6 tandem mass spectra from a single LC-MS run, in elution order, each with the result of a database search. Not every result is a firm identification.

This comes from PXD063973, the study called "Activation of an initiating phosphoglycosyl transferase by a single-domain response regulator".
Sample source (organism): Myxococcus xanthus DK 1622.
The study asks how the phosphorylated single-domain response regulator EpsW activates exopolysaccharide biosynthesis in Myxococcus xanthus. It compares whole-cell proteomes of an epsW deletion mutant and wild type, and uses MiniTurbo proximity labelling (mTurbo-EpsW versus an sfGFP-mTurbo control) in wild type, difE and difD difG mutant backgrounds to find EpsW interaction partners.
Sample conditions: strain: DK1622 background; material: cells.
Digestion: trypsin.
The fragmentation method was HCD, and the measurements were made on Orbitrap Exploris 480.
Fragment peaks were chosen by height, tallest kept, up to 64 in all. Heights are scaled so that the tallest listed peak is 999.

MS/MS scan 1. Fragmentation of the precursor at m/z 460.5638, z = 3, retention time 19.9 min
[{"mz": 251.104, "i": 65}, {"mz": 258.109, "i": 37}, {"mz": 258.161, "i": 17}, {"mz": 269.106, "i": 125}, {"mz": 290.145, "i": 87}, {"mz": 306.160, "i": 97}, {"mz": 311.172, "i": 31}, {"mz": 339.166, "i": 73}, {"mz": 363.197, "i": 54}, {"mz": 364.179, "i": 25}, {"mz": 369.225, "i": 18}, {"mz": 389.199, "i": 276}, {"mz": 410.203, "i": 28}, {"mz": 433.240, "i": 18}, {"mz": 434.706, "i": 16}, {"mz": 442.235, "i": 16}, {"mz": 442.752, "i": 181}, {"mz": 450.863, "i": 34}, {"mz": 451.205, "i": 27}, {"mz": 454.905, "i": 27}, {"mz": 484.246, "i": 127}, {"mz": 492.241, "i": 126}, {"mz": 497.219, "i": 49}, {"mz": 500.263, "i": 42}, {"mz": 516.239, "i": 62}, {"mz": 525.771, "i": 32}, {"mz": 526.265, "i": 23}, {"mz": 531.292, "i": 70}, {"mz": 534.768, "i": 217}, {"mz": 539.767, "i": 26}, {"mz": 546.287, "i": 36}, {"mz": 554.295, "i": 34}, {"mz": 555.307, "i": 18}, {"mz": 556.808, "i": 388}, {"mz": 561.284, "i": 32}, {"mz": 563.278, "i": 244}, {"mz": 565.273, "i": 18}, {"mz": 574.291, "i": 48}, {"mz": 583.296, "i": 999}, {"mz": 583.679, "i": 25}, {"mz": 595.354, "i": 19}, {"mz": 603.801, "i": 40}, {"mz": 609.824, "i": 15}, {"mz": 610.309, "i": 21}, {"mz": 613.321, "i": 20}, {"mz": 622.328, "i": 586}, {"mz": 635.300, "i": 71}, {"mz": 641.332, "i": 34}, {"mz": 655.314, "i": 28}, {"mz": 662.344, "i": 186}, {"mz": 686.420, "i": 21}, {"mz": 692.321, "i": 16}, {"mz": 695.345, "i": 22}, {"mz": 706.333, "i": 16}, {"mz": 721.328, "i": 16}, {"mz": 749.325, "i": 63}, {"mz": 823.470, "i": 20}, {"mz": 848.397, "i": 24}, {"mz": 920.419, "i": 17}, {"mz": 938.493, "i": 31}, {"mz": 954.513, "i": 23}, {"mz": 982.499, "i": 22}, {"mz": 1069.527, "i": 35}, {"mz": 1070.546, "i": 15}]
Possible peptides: not identified

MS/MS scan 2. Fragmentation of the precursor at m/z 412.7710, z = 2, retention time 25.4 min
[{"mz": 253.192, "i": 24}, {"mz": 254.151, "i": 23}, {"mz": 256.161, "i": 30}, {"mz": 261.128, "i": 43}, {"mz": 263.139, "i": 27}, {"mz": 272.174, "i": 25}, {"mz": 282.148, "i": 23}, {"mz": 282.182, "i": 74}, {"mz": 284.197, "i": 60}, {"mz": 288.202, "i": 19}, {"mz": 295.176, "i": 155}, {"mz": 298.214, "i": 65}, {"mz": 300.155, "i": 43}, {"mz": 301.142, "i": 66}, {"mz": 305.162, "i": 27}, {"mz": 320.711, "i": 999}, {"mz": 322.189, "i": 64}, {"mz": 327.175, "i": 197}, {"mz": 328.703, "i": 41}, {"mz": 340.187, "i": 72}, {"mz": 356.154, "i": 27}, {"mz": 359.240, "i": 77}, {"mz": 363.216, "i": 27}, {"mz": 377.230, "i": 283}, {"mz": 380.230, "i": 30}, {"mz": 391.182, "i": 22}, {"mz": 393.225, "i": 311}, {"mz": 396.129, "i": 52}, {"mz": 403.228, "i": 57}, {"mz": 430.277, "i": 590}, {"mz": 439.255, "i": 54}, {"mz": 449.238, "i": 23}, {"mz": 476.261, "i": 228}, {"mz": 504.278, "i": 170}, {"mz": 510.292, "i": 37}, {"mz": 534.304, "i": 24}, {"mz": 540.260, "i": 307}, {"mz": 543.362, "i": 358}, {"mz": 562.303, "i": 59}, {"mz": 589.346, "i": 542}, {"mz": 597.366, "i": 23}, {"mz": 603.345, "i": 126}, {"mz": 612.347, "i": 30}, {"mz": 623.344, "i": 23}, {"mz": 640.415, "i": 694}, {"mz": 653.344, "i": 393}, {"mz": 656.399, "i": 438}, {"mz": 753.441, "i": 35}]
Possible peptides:
1) ALPLALAR | weak
Explained peaks: {"359.240": "y3", "430.277": "y4", "543.362": "y5", "640.415": "y6", "320.711": "y6 2+", "282.182": "b3", "298.214": "LAL internal"}

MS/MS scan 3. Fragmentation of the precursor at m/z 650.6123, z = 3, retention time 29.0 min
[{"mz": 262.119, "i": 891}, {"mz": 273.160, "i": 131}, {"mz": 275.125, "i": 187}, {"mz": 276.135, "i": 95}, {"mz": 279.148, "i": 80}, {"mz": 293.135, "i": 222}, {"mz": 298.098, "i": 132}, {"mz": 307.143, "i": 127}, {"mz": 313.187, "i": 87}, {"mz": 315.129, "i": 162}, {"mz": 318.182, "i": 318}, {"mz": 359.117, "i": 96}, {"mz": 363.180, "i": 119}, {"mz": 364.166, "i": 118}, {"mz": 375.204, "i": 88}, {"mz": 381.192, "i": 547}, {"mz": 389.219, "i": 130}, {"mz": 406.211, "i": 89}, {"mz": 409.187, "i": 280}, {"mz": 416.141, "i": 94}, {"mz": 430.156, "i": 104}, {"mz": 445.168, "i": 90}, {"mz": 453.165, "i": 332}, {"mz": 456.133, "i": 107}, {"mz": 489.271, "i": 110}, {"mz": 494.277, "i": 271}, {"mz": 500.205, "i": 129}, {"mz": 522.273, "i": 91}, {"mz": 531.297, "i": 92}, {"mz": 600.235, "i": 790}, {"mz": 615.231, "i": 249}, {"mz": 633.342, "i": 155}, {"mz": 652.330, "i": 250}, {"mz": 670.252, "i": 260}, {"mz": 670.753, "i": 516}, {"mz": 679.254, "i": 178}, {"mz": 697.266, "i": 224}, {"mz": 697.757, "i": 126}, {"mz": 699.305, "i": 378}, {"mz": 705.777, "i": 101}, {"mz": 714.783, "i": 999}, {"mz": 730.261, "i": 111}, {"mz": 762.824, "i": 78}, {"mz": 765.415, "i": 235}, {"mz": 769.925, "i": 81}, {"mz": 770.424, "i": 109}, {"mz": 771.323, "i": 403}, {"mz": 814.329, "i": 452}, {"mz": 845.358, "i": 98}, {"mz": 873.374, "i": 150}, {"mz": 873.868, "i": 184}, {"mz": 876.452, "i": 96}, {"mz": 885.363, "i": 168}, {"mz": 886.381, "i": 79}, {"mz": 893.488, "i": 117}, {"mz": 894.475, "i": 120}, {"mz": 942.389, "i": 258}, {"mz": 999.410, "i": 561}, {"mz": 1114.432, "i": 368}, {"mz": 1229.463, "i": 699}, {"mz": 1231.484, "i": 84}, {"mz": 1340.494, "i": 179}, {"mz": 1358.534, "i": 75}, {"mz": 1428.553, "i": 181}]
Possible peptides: no reliable match

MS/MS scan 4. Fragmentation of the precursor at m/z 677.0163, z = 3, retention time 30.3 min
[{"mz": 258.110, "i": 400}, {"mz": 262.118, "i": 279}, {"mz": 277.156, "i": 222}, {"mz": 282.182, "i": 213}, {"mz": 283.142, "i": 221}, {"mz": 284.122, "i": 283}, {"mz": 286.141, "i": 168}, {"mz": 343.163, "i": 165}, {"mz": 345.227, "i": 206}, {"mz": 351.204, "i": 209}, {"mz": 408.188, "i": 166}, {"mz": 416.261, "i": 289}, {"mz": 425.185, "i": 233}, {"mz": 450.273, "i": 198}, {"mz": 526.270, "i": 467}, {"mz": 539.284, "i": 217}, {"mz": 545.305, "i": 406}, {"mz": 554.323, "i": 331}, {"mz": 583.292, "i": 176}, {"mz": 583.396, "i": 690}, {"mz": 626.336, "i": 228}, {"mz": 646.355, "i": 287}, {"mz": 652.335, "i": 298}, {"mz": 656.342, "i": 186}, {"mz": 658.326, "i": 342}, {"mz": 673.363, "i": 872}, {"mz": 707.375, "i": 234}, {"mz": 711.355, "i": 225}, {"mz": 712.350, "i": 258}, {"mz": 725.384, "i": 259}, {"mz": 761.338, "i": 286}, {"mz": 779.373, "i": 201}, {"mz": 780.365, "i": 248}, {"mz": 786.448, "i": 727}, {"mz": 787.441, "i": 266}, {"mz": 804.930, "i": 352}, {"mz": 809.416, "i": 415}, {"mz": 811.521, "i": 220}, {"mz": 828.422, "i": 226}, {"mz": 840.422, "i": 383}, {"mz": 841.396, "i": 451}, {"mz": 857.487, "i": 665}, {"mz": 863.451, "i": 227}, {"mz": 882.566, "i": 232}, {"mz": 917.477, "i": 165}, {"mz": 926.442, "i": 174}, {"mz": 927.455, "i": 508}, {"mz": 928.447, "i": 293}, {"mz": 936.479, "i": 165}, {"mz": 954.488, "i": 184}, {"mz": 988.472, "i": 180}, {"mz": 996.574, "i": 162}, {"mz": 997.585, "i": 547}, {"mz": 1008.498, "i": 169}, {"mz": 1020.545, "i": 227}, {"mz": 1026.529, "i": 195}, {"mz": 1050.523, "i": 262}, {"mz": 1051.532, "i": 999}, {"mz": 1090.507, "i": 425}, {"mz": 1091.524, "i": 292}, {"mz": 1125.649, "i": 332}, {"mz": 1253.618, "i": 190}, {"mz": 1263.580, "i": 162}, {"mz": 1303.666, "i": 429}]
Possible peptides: no peptide assigned

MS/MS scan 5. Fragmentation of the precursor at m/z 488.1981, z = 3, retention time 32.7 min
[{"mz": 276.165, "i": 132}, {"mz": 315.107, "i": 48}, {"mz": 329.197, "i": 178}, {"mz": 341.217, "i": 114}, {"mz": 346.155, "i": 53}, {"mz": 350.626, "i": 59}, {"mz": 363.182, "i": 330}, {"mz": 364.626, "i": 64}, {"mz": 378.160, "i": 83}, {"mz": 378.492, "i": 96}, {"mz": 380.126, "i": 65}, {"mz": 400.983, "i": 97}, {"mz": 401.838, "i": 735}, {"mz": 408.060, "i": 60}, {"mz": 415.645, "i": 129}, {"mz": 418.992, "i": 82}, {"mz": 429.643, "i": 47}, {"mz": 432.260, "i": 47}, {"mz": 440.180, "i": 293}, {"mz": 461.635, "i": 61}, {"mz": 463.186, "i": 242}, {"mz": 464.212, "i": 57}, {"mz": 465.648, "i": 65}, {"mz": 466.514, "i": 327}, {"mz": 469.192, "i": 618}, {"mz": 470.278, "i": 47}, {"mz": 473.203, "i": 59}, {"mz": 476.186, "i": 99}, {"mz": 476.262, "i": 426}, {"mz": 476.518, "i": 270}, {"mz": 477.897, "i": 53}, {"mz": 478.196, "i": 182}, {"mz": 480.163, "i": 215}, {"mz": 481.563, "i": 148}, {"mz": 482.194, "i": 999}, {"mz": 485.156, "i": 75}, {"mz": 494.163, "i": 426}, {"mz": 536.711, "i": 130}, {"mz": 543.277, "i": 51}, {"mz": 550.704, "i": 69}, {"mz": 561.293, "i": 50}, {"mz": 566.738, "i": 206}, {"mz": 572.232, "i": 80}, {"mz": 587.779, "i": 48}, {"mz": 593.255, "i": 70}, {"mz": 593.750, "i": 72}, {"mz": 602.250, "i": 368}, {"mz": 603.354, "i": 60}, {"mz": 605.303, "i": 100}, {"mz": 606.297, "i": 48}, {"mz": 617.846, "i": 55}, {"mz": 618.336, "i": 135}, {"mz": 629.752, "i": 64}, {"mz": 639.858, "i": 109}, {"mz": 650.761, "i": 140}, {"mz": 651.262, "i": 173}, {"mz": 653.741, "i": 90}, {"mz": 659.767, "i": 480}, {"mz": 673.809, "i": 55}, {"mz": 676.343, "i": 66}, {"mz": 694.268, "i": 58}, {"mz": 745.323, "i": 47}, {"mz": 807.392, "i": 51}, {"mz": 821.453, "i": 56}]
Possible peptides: none found

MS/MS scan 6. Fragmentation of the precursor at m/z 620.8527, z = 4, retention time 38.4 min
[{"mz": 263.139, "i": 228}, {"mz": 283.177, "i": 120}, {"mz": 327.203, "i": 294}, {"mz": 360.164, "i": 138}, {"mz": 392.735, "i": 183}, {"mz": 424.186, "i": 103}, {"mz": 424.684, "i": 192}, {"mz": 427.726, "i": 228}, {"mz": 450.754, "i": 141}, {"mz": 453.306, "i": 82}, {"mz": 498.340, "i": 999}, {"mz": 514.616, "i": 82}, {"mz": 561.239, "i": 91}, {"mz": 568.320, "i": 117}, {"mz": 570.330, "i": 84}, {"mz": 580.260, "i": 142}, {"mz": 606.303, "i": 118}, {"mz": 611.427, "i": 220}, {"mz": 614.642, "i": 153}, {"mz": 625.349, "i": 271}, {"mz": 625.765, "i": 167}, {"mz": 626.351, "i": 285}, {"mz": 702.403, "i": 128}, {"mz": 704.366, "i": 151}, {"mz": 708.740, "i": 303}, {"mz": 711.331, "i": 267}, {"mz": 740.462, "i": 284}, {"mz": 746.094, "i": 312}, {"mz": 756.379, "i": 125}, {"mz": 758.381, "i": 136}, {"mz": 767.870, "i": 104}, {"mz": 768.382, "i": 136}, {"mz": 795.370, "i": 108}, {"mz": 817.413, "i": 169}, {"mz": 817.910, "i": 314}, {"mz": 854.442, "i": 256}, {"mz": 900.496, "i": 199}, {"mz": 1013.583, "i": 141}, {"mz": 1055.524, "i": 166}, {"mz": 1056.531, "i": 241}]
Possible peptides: none found